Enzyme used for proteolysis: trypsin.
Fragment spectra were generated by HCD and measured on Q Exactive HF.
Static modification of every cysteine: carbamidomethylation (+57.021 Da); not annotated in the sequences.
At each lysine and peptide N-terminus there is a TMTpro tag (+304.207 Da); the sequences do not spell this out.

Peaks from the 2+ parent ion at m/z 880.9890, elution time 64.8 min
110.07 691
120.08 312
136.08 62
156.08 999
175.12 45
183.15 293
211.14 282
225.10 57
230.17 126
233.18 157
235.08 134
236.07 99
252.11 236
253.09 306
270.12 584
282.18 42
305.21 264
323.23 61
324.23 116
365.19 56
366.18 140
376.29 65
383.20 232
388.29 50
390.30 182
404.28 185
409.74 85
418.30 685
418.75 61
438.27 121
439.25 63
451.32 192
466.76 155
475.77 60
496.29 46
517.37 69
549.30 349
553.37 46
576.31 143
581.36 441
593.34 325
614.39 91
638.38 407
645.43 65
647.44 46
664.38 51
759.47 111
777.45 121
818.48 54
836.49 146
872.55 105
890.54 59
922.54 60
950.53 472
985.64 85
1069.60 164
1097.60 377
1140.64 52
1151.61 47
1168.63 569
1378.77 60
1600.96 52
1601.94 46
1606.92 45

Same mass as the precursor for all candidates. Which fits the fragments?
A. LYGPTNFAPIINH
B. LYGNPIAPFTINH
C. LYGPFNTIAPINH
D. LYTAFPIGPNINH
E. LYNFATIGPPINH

Option: A; peptide: LYGPTNFAPIINH. Matched ions (b and y): 14 for A, 7 for B, 9 for C, 6 for D and 6 for E.

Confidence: almost certain
Fragment assignments:
156.08,y1
270.12,y2
383.20,y3
496.29,y4
593.34,y5
664.38,y6
418.30,b1
581.36,b2
638.38,b3
836.49,b5
950.53,b6
1097.60,b7
1168.63,b8
1378.77,b10
252.11,y2-H2O
253.09,y2-NH3
365.19,y3-H2O
366.18,y3-NH3
576.31,y5-NH3
818.48,b5-H2O
1151.61,b8-NH3
390.30,a1
553.37,a2
922.54,a6
1069.60,a7
1140.64,a8
183.15,int. PI-CO
211.14,int. PI
282.18,int. API
324.23,int. PII
438.27,int. PIIN
110.07,H immonium
120.08,F immonium
136.08,Y immonium
305.21,whole tag